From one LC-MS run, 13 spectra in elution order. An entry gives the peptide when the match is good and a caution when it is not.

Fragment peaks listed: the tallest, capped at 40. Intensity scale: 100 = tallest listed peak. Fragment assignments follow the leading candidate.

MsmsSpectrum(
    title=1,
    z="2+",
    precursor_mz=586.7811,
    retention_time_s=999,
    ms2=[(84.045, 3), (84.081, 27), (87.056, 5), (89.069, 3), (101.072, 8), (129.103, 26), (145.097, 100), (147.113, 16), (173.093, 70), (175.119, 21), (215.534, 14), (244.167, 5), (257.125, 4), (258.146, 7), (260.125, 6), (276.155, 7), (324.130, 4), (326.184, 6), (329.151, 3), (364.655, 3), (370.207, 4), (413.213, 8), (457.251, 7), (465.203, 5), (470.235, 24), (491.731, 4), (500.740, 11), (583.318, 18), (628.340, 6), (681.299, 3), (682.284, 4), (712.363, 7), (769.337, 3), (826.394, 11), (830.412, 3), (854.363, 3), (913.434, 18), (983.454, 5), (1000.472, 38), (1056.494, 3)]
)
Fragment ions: E-H2O immonium = 84.045 | K-NH3 immonium = 84.081 | N immonium = 87.056 | y(1)-H2O = 129.103 | a(2) = 145.097 | y(1) = 147.113 | b(2) = 173.093 | y(2)-H2O = 258.146 | b(3) = 260.125 | y(2) = 276.155 | internal GHE = 324.130 | b(4)-H2O = 329.151 | y(3) = 413.213 | y(4) = 470.235 | y(9)-H2O++ = 491.731 | y(9)++ = 500.740 | y(5) = 583.318 | y(6) = 712.363 | y(7) = 826.394 | y(8) = 913.434 | y(9)-NH3 = 983.454 | y(9) = 1000.472
Sequences that fit:
1. TASSNEIGHEK: 0.99

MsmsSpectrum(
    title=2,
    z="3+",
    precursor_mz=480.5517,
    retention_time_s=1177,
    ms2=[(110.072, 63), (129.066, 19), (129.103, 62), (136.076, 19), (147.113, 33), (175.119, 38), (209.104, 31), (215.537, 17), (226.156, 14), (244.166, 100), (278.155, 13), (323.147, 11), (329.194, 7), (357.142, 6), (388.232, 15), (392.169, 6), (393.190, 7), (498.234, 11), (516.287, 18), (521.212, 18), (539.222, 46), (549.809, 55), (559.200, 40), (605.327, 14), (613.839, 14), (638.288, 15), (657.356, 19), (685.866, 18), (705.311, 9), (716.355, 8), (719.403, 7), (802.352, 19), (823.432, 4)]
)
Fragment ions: H immonium = 110.072 | y(1)-H2O = 129.103 | y(1) = 147.113 | b(2) = 209.104 | y(2)-H2O = 226.156 | y(2) = 244.166 | b(3) = 323.147 | internal PSGD = 357.142 | b(4)-H2O = 392.169 | b(5)-H2O = 521.212 | b(5) = 539.222 | internal PSGDSD = 559.200 | b(6) = 638.288 | y(7) = 705.311 | y(8) = 802.352
Sequences that fit:
1. HANSEVPSGDSDPK: 0.99

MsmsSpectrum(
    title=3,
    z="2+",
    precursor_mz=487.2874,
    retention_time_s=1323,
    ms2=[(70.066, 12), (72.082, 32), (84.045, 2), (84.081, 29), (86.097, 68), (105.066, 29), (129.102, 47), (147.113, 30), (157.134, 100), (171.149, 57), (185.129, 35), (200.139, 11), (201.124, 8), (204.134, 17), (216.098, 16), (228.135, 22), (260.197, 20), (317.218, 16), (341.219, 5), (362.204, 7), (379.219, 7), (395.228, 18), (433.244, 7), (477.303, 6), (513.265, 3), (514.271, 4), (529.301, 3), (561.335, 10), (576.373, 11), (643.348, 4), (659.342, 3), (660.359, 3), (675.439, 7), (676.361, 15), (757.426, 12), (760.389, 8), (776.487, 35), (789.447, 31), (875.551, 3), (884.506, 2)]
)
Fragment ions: K-NH3 immonium = 84.081 | L/I immonium = 86.097 | y(1)-H2O = 129.102 | y(1) = 147.113 | a(2) = 157.134 | b(2) = 185.129 | internal KA = 200.139 | internal TN = 216.098 | y(3) = 362.204 | y(7)++ = 395.228 | y(4) = 433.244 | y(5) = 561.335 | y(6)-NH3 = 659.342 | y(6) = 676.361 | y(7) = 789.447
Sequences that fit:
1. AILDKATNK: 0.99

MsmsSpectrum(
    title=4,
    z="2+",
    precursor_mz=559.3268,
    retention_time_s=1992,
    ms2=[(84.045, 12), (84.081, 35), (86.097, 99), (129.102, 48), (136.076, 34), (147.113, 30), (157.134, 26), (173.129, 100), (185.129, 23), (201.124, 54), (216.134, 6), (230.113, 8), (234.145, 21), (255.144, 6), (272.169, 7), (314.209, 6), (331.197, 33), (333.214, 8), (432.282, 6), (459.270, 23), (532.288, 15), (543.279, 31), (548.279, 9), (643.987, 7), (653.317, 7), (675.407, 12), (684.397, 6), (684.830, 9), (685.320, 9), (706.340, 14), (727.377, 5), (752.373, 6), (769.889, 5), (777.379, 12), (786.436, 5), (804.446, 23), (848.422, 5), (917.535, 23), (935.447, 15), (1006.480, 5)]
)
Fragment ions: E-H2O immonium = 84.045 | K-NH3 immonium = 84.081 | L/I immonium = 86.097 | y(1)-H2O = 129.102 | y(1) = 147.113 | a(2) = 173.129 | b(2) = 201.124 | y(2)-H2O = 216.134 | y(2) = 234.145 | b(3) = 314.209 | y(3) = 333.214 | y(4) = 432.282 | y(8)++ = 459.270 | y(6) = 675.407 | y(7)-H2O = 786.436 | y(7) = 804.446 | y(8) = 917.535
Sequences that fit:
1. SLLEDKVVSK: 0.99
Likely interfering peptide: LASAAYPDPSK [z=2] - b(2) = 185.129 | y(3) = 331.197 | y(5) = 543.279 | y(6) = 706.340 | y(7) = 777.379 | y(8) = 848.422 | y(9) = 935.447 | y(10) = 1006.480

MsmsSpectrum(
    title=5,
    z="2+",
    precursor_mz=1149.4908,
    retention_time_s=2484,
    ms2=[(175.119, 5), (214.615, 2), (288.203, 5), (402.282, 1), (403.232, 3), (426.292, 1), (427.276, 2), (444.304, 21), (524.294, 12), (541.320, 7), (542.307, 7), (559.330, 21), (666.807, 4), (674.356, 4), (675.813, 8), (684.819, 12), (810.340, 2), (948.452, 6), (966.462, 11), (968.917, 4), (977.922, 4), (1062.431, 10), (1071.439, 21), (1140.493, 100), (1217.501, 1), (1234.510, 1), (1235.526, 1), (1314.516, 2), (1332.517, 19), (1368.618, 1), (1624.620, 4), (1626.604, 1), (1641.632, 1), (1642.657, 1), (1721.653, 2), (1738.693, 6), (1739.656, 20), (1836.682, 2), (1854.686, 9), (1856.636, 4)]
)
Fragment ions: y(1) = 175.119 | y(2) = 288.203 | y(3)-H2O = 426.292 | y(3)-NH3 = 427.276 | y(3) = 444.304 | y(4)-H2O = 541.320 | y(4)-NH3 = 542.307 | y(4) = 559.330 | y(5) = 674.356 | y(10)-H2O++ = 675.813 | y(10)++ = 684.819 | y(7)-H2O = 948.452 | y(7) = 966.462 | y(15)-NH3++ = 968.917 | b(17)++ = 1062.431 | precursor-H2O++ = 1140.493 | b(10) = 1217.501 | b(11)-H2O = 1314.516 | b(11) = 1332.517 | y(10) = 1368.618 | b(13) = 1624.620 | b(14)-H2O = 1721.653 | b(14) = 1739.656 | b(15)-H2O = 1836.682 | b(15) = 1854.686
Sequences that fit:
1. SQESGYYDRMDYEDDRLR: 0.90

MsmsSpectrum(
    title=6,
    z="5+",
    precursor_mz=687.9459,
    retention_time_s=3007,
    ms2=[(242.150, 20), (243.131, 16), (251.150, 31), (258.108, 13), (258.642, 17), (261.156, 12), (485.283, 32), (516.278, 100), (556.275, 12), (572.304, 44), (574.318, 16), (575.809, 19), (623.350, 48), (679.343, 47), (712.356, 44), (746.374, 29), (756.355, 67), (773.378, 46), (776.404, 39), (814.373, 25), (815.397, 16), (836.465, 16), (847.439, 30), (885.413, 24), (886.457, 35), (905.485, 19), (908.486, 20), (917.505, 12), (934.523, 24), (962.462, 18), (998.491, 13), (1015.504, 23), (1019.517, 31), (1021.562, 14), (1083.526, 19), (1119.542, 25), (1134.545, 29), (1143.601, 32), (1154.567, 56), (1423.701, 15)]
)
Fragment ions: internal IQ = 242.150 | internal EQ = 258.108 | y(5)++ = 258.642 | y(2) = 261.156 | y(5) = 516.278 | y(10)-NH3++ = 556.275 | b(10)++ = 575.809 | b(13)++ = 712.356 | b(20)+++ = 746.374 | y(7)-NH3 = 756.355 | y(7) = 773.378 | y(8) = 886.457 | b(8) = 908.486 | y(9)-NH3 = 998.491 | y(9) = 1015.504 | b(9) = 1021.562 | b(19)++ = 1083.526 | y(21)-H2O++ = 1134.545 | b(21)++ = 1154.567 | b(13) = 1423.701
Sequences that fit:
1. ITHKGEIEIESDAPMKEQEAAIEIQEPSANK: 0.90

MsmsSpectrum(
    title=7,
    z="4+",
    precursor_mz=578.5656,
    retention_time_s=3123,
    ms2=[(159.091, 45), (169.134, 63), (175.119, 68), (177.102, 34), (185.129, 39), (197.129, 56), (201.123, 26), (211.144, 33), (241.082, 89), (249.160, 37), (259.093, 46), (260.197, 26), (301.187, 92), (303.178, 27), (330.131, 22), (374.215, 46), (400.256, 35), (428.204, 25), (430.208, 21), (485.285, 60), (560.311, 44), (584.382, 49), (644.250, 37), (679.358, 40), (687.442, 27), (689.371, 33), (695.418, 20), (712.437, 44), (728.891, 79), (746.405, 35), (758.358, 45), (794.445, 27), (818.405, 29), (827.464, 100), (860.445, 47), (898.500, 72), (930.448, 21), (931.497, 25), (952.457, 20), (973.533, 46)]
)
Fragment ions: y(2) = 260.197 | b(4)-NH3 = 430.208 | b(5) = 560.311 | y(6) = 687.442 | b(6) = 689.371 | b(7) = 818.405 | b(8) = 931.497
Sequences that fit:
1. KGFNLEELEKNNAHSIQVLK: 0.90

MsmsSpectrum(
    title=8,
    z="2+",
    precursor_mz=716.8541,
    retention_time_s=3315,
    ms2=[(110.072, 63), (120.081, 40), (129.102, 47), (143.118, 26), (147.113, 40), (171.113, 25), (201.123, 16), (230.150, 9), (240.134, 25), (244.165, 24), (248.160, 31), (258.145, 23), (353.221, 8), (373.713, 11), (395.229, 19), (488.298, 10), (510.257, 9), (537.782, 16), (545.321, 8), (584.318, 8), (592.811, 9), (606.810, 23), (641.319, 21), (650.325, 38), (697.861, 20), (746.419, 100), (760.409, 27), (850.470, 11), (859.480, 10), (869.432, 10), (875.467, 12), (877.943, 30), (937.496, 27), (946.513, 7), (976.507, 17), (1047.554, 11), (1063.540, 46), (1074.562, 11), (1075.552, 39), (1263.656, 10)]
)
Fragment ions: F immonium = 120.081 | y(1)-H2O = 129.102 | y(1) = 147.113 | y(2) = 244.165 | y(5) = 584.318
Sequences that fit:
1. KWDNGTFPGWPK: 0.90
Likely interfering peptide: AVSISTEPPTYLR [z=2] - b(2) = 171.113 | b(3) = 258.145 | y(6) = 746.419 | y(7) = 875.467 | y(8) = 976.507 | y(9) = 1063.540 | y(11) = 1263.656

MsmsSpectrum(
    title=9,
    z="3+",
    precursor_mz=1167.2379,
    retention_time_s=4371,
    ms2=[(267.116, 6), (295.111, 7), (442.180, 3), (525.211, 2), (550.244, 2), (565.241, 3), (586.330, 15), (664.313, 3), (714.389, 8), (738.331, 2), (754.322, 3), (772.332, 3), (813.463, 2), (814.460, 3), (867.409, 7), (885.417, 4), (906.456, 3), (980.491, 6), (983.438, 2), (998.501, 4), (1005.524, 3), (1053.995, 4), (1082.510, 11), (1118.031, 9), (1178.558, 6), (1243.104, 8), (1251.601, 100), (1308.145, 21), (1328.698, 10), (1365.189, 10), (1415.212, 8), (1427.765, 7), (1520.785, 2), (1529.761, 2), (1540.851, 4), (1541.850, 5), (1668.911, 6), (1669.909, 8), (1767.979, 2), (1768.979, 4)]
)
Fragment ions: a(2) = 267.116 | b(2) = 295.111 | b(3) = 442.180 | b(4)-H2O = 525.211 | y(6) = 550.244 | y(8) = 738.331 | b(6)-H2O = 754.322 | b(6) = 772.332 | b(7)-H2O = 867.409 | b(7) = 885.417 | b(8)-H2O = 980.491 | y(11) = 983.438 | b(8) = 998.501 | y(23)++ = 1053.995 | y(12) = 1082.510 | y(25)++ = 1118.031 | y(28)-NH3++ = 1243.104 | y(28)++ = 1251.601 | y(29)++ = 1308.145 | y(31)++ = 1415.212 | y(33)-H2O++ = 1520.785 | y(33)++ = 1529.761
Sequences that fit:
1. MYFTQTLLPGLAGPSGEAARPTTGVASSSTSGSGDK: 0.90

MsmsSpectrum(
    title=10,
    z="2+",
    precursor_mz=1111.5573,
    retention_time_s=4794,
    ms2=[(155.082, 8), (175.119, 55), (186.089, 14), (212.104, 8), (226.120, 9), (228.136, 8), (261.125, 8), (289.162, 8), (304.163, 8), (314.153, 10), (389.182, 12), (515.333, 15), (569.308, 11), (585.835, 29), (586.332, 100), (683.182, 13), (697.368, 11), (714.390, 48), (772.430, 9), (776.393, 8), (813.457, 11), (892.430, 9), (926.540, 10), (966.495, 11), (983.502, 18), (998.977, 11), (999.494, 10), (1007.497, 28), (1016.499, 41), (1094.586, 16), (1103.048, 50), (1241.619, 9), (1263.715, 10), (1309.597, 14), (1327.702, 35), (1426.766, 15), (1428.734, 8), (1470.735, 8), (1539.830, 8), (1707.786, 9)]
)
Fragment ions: y(1) = 175.119 | b(2) = 186.089 | y(2) = 289.162 | y(4) = 515.333 | y(9)++ = 585.835 | y(6) = 772.430 | y(16)++ = 983.502 | precursor-NH3++ = 1103.048 | y(12)-NH3 = 1470.735 | b(15) = 1707.786
Sequences that fit:
1. ANAPSFFMADELRQELINR: 0.90

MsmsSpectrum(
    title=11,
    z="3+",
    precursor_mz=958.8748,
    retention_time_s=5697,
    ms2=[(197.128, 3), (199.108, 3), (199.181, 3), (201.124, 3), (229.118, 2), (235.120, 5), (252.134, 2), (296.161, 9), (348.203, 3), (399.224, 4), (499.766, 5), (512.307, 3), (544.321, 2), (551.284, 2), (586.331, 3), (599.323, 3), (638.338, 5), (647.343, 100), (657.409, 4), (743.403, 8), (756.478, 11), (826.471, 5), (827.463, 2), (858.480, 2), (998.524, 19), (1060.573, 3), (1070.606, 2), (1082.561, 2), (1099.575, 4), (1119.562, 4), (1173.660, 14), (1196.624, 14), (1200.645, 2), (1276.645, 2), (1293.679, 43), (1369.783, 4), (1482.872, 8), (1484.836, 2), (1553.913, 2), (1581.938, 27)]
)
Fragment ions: internal VP = 197.128 | internal PT = 199.108 | internal LS = 201.124 | internal ID = 229.118 | internal PH = 235.120 | internal PPT = 296.161 | internal PHL = 348.203 | b(4) = 399.224 | y(10)++ = 499.766 | b(5) = 512.307 | internal PHLPV = 544.321 | internal PPTPGT = 551.284 | y(13)-H2O++ = 638.338 | y(13)++ = 647.343 | internal PHLPVL = 657.409 | y(7) = 743.403 | b(8) = 826.471 | y(10) = 998.524 | b(10) = 1060.573 | y(11) = 1099.575 | b(11) = 1173.660 | y(12) = 1196.624 | y(13)-NH3 = 1276.645 | y(13) = 1293.679 | b(13) = 1369.783 | b(14) = 1482.872 | b(15) = 1581.938
Sequences that fit:
1. GIIDLSQVPHLPVLVPPTPGTPATAIDR: 0.90

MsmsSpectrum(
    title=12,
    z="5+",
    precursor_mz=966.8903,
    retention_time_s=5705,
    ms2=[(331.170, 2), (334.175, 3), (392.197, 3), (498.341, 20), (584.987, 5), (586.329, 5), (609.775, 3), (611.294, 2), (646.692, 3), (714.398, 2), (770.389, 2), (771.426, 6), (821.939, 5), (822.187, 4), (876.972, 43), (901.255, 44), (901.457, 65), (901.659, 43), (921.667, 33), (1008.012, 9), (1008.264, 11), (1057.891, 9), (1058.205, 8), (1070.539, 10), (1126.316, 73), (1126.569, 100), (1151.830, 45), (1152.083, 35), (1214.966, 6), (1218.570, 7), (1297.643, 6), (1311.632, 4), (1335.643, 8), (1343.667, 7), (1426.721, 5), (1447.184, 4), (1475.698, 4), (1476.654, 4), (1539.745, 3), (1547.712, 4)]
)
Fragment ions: y(4) = 498.341 | y(15)+++ = 584.987 | y(17)+++ = 646.692 | y(13)++ = 771.426 | y(15)++ = 876.972 | b(23)++ = 1447.184 | b(24)++ = 1475.698 | b(25)++ = 1539.745 | b(13) = 1547.712
Sequences that fit:
1. DITPQTFHSYLEDIINYRWELEEGKPNPLREASFQDLPLR: 0.60
2. none of these: 0.40

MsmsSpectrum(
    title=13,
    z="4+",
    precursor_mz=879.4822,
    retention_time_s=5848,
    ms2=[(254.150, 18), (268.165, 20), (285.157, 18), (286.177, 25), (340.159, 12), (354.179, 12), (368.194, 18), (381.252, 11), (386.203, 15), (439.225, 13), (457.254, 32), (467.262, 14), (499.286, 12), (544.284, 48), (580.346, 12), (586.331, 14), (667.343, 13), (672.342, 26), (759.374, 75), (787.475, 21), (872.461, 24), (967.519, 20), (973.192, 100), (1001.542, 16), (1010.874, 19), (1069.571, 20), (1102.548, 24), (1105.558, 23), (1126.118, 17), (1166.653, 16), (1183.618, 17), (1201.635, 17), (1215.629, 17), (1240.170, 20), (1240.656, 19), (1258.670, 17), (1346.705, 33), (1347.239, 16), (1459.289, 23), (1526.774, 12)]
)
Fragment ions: internal LTA-H2O = 268.165 | b(3) = 285.157 | internal LTA = 286.177 | b(4)-H2O = 354.179 | y(3)-NH3 = 386.203 | b(5)-H2O = 467.262 | y(4)-NH3 = 499.286 | b(6)-H2O = 580.346 | internal PQNVLD = 667.343 | y(7) = 787.475 | b(24)+++ = 872.461 | b(27)+++ = 967.519 | y(26)+++ = 973.192 | y(27)+++ = 1010.874 | y(19)++ = 1069.571 | y(20)++ = 1126.118 | y(10) = 1166.653 | y(21)++ = 1183.618 | y(22)++ = 1240.170 | y(24)++ = 1346.705 | y(26)++ = 1459.289
Sequences that fit:
1. VNASLLPQNVLDLHGLHVDEAIEHLTAVLQQK: 0.90

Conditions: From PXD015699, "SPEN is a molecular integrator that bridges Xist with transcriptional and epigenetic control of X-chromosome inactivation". The sample under study is from Mus musculus. Recorded for this sample: material: nuclear extract; extract: GFP-trap immunoprecipitate. The proteins had been digested by trypsin. The measurements used Q Exactive HF-X as the mass spectrometer and HCD for fragmentation.